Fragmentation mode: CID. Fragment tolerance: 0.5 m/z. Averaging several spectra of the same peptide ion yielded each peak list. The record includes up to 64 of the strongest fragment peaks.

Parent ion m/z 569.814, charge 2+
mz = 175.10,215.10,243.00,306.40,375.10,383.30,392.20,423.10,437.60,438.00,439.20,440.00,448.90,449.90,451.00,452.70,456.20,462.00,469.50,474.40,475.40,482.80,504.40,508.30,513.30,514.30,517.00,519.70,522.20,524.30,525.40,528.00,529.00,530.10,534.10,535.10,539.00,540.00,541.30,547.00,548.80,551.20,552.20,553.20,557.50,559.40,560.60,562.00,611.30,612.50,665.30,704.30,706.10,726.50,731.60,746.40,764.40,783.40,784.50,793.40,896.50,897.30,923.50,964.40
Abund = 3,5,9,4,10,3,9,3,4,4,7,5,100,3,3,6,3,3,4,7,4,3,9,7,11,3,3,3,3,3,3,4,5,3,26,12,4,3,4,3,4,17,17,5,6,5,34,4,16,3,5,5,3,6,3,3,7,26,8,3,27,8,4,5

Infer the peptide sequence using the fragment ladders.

A precursor at m/z 569.814 with charge 2+ means a neutral mass of 1137.613 Da.

y ions, from the C-terminus, starting at water plus a proton (19.018):
y1 175.10: +156.08 = R
y3 375.10: +200.00 = maybe A + E, or C + P, or L/I + S, or T + V; order not shown
y4 474.40: +99.30 = V
y5 611.30: +136.90 = H
y6 726.50: +115.20 = D
y7 783.40: +56.90 = G
y8 896.50: +113.10 = L/I
Going from the last y ion to the whole peptide (MH+): 242.12 = maybe E + L/I, or K/Q + N; order not shown

The b ions, taken from the N-terminus, build up from a proton (1.007):
b2 243.00: +241.99 = maybe E + L/I, or K/Q + N; order not shown
b? 665.30: +422.30 = an unassigned stretch
b? 764.40: +99.10 = V
b? 964.40: +200.00 = maybe A + E, or C + P, or L/I + S, or T + V; order not shown
Remaining mass between the last b ion and MH+ - H2O: 156.21 = R

The steps fix [241.99]LGDHV[200.00]R, where a mass stands for residues that they leave open. Mass does not tell L from I, so L stands for either.

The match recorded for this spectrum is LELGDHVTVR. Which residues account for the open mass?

- LE: calculated 242.127, observed 241.99
- TV: calculated 200.116, observed 200.00
Peptide mass: 1137.614 Da (calculated).

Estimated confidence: 0.99
Assigned peaks:
175.10,y1
215.10,a2
243.00,b2
375.10,y3
392.20,y7 2+
448.90,y8 2+
474.40,y4
504.40,y9-H2O 2+
513.30,y9 2+
560.60,prec-H2O 2+
611.30,y5
665.30,b6
726.50,y6
746.40,b7-H2O
764.40,b7
783.40,y7
784.50,y7 iso1
896.50,y8
964.40,b9